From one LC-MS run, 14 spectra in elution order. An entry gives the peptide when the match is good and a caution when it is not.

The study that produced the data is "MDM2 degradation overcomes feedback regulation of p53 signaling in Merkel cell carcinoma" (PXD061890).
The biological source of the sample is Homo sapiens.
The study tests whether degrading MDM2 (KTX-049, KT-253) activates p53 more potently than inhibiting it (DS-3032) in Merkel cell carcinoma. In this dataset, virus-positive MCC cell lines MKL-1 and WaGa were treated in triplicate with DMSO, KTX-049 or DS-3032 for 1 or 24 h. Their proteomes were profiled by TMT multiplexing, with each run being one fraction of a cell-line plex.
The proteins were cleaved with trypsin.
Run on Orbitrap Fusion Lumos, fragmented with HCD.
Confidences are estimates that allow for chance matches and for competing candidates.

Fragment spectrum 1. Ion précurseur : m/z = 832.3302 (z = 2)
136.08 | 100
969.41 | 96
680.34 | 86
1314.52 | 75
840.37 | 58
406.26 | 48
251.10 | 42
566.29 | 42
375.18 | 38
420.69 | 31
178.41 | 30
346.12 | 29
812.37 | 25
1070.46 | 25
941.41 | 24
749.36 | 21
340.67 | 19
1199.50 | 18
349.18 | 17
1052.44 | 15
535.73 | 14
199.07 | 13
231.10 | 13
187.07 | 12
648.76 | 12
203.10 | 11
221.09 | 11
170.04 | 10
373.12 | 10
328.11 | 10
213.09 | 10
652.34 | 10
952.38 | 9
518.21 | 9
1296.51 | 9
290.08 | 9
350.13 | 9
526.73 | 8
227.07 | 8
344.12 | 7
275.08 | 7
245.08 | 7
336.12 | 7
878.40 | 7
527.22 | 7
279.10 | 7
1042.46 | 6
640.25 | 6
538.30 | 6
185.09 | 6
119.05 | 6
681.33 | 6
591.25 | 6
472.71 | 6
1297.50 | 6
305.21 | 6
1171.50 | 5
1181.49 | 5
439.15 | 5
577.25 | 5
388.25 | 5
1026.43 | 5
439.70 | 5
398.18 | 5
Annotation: no ion series assigned
ID: unassigned
Neutral mass: 1662.646 Da

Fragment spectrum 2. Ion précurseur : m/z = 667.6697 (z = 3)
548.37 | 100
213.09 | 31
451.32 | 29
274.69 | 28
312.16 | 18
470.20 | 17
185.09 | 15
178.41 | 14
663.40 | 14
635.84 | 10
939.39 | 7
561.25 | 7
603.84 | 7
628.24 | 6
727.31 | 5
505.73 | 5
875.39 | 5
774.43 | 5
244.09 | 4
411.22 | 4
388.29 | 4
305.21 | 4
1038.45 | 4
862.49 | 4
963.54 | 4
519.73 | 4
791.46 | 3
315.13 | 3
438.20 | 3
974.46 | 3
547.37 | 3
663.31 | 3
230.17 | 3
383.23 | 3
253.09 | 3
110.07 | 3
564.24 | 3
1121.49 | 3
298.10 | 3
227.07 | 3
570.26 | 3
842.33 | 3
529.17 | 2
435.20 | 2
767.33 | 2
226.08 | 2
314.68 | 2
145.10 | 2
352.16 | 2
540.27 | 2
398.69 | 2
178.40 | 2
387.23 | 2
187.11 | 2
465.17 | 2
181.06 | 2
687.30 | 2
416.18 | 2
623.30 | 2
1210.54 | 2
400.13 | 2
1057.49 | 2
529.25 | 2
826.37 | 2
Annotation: no ion series assigned
ID: no peptide assigned
Neutral mass: 1999.987 Da

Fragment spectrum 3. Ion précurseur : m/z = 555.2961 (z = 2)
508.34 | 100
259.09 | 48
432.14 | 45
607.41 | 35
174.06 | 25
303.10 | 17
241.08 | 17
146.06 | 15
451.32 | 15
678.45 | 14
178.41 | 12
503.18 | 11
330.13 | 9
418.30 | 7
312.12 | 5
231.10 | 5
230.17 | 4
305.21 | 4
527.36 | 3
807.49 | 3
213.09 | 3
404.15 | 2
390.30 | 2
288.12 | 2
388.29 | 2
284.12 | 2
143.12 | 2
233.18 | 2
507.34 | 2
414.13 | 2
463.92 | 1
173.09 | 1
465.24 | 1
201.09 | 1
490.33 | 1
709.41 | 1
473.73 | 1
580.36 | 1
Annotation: y1 +K[+304.2071] at 451.32 | y5 at 807.49 | b1 +[+42.0106]-M at 174.06 | b2 +E at 303.10 | a1 at 146.06 | whole tag at 305.21
ID: [+42.0106]-MEDLGAK[+304.2071] [0.25] / [+42.0106]-MEDIGAK[+304.2071] [0.05] / other [0.70]
Mass alone cannot separate the I and L versions.
Neutral mass: 1108.578 Da

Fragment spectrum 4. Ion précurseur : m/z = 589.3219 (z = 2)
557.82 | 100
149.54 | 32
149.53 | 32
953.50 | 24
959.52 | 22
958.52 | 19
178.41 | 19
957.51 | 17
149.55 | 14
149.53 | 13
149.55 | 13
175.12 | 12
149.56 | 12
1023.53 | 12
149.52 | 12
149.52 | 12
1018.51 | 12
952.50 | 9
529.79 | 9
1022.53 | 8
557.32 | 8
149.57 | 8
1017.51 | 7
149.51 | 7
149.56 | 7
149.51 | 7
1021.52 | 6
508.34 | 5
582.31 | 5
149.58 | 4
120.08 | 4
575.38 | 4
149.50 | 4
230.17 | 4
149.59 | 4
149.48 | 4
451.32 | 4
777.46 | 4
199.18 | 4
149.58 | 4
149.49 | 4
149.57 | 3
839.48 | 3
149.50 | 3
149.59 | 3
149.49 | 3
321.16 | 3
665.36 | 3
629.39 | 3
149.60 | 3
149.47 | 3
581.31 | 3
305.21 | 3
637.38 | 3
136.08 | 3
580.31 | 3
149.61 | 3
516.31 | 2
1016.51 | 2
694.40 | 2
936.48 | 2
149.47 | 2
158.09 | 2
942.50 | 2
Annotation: no ion series assigned
ID: no reliable match
Neutral mass: 1176.629 Da

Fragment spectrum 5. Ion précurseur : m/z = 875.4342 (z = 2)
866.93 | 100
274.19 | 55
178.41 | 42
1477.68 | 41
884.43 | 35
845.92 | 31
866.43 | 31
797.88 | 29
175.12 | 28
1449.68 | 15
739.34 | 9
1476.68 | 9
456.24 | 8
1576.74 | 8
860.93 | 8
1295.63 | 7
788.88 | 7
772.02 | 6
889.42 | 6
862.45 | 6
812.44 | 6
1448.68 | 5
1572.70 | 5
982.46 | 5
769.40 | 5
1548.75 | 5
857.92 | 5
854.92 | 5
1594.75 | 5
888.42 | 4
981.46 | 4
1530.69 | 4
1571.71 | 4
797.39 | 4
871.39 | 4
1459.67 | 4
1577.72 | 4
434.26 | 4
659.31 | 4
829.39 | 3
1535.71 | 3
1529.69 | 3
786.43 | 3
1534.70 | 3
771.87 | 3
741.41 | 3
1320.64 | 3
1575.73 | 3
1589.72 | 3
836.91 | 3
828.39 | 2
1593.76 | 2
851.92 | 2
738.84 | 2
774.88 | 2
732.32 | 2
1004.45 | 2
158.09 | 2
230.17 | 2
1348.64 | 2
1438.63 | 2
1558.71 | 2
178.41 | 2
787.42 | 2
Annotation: no ion series assigned
ID: no reliable match
Neutral mass: 1748.854 Da

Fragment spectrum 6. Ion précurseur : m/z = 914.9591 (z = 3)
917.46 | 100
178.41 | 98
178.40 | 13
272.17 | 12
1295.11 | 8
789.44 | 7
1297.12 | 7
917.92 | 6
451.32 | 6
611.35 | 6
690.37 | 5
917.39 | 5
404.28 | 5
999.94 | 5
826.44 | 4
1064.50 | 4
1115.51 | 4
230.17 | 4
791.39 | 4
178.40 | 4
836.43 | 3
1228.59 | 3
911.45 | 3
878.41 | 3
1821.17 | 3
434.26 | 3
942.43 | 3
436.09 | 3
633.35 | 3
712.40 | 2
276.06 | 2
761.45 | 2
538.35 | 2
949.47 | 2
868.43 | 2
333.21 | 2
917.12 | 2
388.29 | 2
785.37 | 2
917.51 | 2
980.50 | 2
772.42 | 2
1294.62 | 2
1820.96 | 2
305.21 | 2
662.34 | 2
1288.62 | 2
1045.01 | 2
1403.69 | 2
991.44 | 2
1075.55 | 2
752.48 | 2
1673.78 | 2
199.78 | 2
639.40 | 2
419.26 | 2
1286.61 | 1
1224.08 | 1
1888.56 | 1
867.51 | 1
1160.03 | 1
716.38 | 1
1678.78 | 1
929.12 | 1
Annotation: no ion series assigned
ID: not identified
Neutral mass: 2741.855 Da

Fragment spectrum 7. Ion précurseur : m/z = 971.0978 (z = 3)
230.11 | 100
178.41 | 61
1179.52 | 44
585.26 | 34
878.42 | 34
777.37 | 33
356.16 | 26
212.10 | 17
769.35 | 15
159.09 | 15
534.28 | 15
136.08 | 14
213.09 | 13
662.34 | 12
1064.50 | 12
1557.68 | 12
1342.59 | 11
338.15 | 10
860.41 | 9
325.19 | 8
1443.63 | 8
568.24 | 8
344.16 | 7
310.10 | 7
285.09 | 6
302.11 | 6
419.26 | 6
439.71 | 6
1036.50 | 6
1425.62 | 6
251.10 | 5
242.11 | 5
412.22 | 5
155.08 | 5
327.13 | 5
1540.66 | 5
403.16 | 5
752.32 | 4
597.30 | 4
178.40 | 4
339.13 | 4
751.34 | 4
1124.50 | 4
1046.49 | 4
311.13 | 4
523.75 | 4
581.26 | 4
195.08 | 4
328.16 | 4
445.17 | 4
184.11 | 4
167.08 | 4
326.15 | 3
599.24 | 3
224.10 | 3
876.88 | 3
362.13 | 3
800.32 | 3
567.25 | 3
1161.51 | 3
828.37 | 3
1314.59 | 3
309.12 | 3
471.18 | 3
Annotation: no ion series assigned
ID: unidentified
Neutral mass: 2910.272 Da

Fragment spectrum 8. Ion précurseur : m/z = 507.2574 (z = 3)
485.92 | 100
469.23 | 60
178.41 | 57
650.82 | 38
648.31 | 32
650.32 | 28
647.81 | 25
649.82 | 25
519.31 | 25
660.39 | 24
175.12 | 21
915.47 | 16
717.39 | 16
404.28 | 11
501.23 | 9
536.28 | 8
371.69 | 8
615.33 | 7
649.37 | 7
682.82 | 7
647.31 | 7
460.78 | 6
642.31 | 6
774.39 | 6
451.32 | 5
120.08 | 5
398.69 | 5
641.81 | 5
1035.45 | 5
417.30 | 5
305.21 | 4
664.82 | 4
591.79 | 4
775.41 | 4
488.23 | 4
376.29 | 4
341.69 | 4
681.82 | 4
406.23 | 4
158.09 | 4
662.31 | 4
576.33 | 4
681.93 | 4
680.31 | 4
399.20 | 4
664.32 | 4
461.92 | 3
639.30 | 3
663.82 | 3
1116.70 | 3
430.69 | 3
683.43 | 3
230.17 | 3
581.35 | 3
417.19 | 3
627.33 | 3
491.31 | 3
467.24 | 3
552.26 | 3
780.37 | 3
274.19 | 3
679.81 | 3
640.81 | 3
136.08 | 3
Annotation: no ion series assigned
ID: unknown
Neutral mass: 1518.750 Da

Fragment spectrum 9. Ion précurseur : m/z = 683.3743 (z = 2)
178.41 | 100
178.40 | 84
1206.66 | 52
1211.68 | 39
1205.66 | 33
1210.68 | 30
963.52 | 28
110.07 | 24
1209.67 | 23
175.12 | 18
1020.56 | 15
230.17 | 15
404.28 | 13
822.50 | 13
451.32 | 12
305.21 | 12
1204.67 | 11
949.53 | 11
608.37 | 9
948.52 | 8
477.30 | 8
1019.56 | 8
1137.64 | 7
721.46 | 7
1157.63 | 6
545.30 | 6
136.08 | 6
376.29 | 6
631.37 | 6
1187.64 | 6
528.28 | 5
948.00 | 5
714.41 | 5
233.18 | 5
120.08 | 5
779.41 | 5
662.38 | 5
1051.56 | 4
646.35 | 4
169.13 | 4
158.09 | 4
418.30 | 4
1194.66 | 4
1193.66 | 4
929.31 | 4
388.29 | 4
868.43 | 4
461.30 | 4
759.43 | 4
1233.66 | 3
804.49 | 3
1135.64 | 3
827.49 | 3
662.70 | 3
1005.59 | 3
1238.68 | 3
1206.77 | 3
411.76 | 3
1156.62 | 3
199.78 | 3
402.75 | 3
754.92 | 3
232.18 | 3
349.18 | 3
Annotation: no ion series assigned
ID: unidentified
Neutral mass: 1364.734 Da

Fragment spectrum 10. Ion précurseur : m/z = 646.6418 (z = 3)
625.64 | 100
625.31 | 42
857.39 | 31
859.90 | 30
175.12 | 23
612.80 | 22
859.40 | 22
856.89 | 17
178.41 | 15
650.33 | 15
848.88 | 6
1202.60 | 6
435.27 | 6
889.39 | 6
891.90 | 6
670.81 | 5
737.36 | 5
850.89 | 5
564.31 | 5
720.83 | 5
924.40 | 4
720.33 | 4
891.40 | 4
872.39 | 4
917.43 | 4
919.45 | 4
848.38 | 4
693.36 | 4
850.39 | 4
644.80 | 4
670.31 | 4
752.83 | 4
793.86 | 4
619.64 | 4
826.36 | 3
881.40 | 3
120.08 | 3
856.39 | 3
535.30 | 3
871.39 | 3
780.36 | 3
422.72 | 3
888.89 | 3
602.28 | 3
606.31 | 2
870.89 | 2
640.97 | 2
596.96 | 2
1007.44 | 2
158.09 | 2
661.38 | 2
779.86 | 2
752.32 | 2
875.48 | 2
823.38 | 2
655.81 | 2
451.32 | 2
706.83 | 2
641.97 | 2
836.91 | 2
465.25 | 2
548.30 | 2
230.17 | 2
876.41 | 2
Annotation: no ion series assigned
ID: no reliable match
Neutral mass: 1936.904 Da

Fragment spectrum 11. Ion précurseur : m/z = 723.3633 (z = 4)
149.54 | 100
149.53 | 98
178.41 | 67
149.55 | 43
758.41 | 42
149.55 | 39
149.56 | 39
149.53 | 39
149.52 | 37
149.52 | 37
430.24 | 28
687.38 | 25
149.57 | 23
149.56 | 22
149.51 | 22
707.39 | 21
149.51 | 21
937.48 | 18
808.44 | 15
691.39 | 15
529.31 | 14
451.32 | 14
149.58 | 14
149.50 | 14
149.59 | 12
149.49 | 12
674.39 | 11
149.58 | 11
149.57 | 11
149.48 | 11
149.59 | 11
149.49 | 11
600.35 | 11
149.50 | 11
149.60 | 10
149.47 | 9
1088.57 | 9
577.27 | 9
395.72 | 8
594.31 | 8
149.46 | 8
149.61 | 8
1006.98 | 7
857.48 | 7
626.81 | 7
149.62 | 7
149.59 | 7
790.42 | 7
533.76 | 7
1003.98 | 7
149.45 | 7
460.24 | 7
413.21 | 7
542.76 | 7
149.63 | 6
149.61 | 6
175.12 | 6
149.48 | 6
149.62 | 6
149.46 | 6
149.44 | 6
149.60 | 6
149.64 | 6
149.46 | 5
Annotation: no ion series assigned
ID: unassigned
Neutral mass: 2889.424 Da

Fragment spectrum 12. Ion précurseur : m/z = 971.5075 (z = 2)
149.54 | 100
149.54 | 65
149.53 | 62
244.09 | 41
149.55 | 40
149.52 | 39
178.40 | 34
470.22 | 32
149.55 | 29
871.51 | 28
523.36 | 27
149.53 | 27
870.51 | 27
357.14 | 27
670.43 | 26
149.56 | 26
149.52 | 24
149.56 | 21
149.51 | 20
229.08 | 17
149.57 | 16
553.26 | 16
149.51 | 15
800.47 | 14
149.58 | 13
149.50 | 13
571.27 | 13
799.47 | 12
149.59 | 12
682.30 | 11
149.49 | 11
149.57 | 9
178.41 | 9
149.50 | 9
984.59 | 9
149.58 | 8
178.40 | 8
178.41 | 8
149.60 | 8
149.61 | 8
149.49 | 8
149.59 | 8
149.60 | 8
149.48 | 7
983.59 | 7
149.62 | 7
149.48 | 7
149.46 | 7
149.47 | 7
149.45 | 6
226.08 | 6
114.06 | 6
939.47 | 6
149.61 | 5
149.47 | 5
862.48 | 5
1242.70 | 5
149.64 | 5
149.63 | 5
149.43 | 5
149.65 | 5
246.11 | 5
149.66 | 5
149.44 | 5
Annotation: no ion series assigned
ID: no reliable match
Neutral mass: 1941.000 Da

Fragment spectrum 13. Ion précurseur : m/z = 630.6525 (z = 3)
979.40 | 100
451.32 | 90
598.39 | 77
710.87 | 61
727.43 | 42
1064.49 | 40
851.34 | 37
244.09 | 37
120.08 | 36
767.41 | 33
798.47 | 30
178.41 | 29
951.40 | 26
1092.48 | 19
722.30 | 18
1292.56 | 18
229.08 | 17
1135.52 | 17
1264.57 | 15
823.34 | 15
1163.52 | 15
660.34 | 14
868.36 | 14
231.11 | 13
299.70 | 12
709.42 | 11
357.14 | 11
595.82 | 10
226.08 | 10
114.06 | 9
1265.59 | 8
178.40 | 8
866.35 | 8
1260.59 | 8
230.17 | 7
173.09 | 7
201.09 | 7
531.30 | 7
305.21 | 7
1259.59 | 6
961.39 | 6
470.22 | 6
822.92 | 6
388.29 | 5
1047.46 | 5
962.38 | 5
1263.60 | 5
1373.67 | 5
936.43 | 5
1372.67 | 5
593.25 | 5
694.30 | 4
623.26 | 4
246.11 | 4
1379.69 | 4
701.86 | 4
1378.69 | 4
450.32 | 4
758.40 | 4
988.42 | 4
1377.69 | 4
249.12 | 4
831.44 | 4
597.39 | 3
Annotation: no ion series assigned
ID: no confident match
Neutral mass: 1888.936 Da

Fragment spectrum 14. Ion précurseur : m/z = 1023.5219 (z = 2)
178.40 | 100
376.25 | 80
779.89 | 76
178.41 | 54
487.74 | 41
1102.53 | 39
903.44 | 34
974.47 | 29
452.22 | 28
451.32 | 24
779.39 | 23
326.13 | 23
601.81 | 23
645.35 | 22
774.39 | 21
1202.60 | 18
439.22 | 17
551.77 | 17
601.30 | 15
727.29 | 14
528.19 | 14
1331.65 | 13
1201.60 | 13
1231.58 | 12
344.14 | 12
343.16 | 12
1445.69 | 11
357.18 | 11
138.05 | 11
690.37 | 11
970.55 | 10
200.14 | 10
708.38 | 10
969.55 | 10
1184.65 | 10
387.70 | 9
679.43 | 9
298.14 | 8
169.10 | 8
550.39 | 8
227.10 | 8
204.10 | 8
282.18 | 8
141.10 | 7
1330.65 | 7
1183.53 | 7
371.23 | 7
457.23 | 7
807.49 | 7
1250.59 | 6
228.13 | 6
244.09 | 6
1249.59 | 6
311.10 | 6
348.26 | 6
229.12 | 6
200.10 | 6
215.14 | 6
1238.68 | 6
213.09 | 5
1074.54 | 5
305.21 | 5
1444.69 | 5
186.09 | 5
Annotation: no ion series assigned
ID: not identified
Neutral mass: 2045.029 Da